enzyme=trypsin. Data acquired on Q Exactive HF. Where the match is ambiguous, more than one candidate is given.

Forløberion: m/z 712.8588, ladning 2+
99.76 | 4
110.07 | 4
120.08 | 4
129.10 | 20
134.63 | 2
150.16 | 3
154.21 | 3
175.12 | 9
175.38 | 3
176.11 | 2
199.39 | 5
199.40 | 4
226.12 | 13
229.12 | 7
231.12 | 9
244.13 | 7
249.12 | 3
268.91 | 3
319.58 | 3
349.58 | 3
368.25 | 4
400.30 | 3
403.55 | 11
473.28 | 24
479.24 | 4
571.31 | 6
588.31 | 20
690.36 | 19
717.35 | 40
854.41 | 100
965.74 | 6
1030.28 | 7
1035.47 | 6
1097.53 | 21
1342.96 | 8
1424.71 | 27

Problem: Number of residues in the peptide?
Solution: A total of 12 residues.

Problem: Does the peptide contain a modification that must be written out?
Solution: No.

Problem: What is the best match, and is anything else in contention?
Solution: IDVDKHEDVAQR
Certainty: 99%
Other candidates: n/a

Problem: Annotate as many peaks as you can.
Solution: y(1) (175.12), y(4) (473.28), y(5) (588.31), y(6) (717.35), y(7) (854.41), y(9) (1097.53), b(2) (229.12), b(5) (571.31), b(6)-H2O (690.36), parent (1424.71), internal DK (244.13), H immonium (110.07)

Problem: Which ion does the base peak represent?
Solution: Assignment for m/z 854.41: y(7), i.e. the last 7 residues (HEDVAQR), charge 1+.

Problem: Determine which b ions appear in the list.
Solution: b2 and b5.